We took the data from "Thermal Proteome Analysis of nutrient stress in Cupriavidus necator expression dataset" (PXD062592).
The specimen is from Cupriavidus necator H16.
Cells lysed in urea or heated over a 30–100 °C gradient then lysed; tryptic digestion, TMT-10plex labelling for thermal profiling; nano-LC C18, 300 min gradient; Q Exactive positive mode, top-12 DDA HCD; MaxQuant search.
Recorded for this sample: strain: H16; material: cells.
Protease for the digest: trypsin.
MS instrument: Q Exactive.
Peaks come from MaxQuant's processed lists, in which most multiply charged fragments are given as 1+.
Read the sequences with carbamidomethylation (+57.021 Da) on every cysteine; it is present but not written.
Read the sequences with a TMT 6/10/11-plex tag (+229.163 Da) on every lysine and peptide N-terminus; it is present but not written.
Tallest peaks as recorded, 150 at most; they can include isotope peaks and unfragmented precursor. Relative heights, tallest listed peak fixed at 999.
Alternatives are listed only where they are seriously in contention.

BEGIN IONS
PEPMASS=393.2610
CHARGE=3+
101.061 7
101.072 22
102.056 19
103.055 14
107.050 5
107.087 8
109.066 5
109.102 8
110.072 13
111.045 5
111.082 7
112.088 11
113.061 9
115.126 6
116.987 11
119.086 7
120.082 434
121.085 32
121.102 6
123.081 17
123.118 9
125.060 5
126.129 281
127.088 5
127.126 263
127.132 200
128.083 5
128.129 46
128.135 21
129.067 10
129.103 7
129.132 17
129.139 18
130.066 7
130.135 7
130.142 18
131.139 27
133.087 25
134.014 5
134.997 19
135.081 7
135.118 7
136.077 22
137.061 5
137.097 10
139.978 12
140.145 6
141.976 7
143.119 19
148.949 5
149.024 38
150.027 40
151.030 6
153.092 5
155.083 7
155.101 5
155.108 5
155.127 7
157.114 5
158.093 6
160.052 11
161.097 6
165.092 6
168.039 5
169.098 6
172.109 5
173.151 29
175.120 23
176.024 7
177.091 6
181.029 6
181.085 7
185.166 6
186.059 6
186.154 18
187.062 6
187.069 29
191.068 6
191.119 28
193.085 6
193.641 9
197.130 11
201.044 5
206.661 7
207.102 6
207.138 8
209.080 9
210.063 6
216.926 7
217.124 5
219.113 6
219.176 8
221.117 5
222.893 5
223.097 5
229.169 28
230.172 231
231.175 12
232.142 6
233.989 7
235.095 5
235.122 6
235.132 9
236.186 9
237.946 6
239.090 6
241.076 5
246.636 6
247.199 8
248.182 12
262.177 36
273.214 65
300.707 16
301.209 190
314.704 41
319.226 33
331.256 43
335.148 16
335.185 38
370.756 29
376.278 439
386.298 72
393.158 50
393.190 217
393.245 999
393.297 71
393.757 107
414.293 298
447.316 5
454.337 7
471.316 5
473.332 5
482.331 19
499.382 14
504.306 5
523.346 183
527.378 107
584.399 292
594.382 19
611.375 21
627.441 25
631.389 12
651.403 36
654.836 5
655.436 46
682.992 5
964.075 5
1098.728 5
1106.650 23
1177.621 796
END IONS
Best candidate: ALLGAFK - 99%
Formula: C51[13C]8H98N10[15N]2O12
Calculated monoisotopic mass: 1176.7636 Da
Precursor error: -2.1 ppm
Share of listed intensity explained: 50%
Bond coverage: 6 of 6
Species: Cupriavidus necator
Neutral mass: 1176.761 Da
Stretches of unproven order: none
Assignments:
101.072,int. GA-CO
120.082,F immonium
121.085,F immonium isotope
126.129,tag reporter
127.126,tag reporter
127.132,tag reporter
128.129,tag reporter
128.135,tag reporter
129.067,int. GA
129.132,tag reporter
129.139,tag reporter
130.135,tag reporter
130.142,tag reporter
131.139,tag reporter
191.119,int. AF-CO
219.113,int. AF
230.172,tag ion
231.175,tag ion isotope
262.177,y2^2+
273.214,a1
301.209,b1
376.278,y1
386.298,a2
414.293,b2
499.382,a3
523.346,y2
527.378,b3
584.399,b4
594.382,y3
627.441,a5
651.403,y4
655.436,b5